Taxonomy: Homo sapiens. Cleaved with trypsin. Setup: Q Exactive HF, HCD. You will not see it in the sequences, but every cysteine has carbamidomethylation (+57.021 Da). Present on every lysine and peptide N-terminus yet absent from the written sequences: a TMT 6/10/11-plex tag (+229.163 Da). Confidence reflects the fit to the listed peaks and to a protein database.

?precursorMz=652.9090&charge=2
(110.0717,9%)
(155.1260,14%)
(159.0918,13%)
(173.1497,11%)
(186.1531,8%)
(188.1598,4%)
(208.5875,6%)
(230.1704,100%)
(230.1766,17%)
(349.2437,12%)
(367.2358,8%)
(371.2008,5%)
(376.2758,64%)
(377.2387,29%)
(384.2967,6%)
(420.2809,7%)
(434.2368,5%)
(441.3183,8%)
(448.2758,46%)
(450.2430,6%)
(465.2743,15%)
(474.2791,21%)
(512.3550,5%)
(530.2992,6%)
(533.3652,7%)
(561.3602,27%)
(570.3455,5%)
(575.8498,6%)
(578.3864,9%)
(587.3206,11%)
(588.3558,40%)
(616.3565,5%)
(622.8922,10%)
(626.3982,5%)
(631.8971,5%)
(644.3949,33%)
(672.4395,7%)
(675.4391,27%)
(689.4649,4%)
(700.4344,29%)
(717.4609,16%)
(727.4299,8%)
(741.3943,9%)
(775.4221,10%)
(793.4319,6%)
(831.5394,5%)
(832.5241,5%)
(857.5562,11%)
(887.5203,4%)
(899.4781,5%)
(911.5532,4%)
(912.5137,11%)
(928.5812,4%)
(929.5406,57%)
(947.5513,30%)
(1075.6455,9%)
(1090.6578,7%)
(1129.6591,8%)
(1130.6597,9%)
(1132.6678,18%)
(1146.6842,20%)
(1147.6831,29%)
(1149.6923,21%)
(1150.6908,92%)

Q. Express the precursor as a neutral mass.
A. The calculation (m/z − 1.00728) × 2 returns 1303.803 Da.

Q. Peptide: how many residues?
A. Peptide length = 7 residues.

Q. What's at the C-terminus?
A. K, lysine.

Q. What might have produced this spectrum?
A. {"FAIRPDK": "99%"}

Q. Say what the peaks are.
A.
230.1704 → whole tag
376.2758 → y1
929.5406 → b6
448.2758 → b2
588.3558 → y3
644.3949 → precursor-NH3++
377.2387 → b1
700.4344 → b4-NH3
561.3602 → b3
474.2791 → y2-NH3
717.4609 → b4
465.2743 → b6++
349.2437 → a1
912.5137 → b6-NH3
727.4299 → y4-NH3
420.2809 → a2
533.3652 → a3
570.3455 → y3-H2O
911.5532 → y6-NH3
928.5812 → y6
689.4649 → a4

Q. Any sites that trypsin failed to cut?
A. None present.